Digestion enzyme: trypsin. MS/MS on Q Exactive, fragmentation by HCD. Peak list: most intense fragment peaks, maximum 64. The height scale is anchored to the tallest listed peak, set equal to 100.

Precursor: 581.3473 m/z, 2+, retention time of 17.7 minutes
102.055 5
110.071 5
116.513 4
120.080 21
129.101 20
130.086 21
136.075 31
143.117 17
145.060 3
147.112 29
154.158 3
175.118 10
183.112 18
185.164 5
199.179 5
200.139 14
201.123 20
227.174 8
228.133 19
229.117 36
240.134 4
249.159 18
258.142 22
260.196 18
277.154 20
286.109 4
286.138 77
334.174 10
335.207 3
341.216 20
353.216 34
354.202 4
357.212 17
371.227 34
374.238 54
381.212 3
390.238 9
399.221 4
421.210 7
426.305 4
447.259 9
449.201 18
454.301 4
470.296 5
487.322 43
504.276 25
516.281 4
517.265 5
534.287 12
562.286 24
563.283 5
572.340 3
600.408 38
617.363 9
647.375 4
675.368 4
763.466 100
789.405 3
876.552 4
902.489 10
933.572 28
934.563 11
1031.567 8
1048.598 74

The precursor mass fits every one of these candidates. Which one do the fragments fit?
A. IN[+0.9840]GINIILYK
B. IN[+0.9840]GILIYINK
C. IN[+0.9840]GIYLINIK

Candidate C. Compare the matched b and y ions: 8 for A, 9 for B and 15 for C.

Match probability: 0.99
Annotated peaks: 129.101 is y1-H2O | 130.086 is y1-NH3 | 136.075 is immonium Y | 147.112 is y1 | 199.179 is int(LI-CO) | 200.139 is int(IN-CO) | 201.123 is a2 | 227.174 is int(LI) | 228.133 is int(IN) | 229.117 is b2 | 249.159 is int(IY-CO) | 258.142 is a3 | 260.196 is y2 | 277.154 is int(IY) | 286.138 is b3 | 334.174 is int(GIY) | 341.216 is int(LIN) | 357.212 is y3-NH3 | 371.227 is a4 | 374.238 is y3 | 381.212 is b4-H2O | 390.238 is int(IYL) | 399.221 is b4 | 447.259 is int(GIYL) | 449.201 is int(N[+0.9840]GIY) | 454.301 is int(LINI) | 470.296 is y4-NH3 | 487.322 is y4 | 504.276 is int(YLIN) | 534.287 is a5 | 562.286 is b5 | 572.340 is precursor-H2O²⁺ | 600.408 is y5 | 647.375 is a6 | 675.368 is b6 | 763.466 is y6 | 876.552 is y7 | 902.489 is b8 | 933.572 is y8 | 1031.567 is y9-NH3 | 1048.598 is y9